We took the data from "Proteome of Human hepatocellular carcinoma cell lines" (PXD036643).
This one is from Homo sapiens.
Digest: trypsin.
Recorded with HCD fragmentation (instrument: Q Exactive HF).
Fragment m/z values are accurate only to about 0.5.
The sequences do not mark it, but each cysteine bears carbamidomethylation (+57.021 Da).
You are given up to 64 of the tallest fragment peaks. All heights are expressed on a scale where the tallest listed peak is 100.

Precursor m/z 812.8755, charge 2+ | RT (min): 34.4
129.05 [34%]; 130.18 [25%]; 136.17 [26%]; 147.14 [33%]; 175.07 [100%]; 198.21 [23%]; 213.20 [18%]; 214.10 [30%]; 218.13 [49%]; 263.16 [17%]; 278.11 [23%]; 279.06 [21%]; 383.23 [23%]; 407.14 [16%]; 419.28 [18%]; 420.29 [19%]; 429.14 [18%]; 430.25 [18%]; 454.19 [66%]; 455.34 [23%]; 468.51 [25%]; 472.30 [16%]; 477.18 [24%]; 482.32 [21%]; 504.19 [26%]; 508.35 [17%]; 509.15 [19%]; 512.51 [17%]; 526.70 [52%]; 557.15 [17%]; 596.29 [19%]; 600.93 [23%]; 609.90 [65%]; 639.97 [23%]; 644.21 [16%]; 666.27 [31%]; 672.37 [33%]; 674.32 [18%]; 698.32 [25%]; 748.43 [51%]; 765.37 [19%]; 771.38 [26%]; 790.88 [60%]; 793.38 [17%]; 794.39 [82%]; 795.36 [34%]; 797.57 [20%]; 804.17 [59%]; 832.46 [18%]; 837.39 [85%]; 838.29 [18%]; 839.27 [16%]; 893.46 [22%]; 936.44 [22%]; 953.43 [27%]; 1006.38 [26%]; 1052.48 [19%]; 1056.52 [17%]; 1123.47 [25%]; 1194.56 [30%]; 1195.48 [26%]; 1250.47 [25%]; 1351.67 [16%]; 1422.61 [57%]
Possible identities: no peptide assigned